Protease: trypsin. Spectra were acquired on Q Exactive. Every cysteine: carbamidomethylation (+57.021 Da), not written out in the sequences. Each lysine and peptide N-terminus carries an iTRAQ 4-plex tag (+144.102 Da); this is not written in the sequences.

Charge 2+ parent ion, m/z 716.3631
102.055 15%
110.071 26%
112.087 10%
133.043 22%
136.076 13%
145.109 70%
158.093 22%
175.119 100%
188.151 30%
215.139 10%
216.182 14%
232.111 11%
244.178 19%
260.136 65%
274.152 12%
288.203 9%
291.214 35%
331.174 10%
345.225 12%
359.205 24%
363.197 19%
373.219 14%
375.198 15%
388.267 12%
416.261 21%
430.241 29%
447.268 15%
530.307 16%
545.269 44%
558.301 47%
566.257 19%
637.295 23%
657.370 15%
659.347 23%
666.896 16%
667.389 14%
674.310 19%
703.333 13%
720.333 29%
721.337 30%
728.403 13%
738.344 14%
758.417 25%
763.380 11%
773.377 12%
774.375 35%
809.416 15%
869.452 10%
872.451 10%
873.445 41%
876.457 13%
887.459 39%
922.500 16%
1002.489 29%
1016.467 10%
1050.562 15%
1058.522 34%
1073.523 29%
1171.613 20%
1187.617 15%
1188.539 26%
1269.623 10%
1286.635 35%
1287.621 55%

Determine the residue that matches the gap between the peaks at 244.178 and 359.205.
The gap is 115.027, which matches asparagine (N) with deamidation, residue mass 115.027.

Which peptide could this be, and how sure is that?
VN[Deamidated]ADEVGGEALGR
Certainty: confident, 98%
Next best: nothing close

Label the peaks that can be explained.
immonium E 102.055
immonium R-NH3 112.087
tag ion 145.109
y1-NH3 158.093
y1 175.119
a1 216.182
b1 244.178
y3 345.225
b2 359.205
y4 416.261
b3 430.241
b4 545.269
y7 659.347
b5 674.310
y8 758.417
b6 773.377
y9-H2O 869.452
y9 887.459
y10 1002.489
b9 1016.467
y11 1073.523
y12 1188.539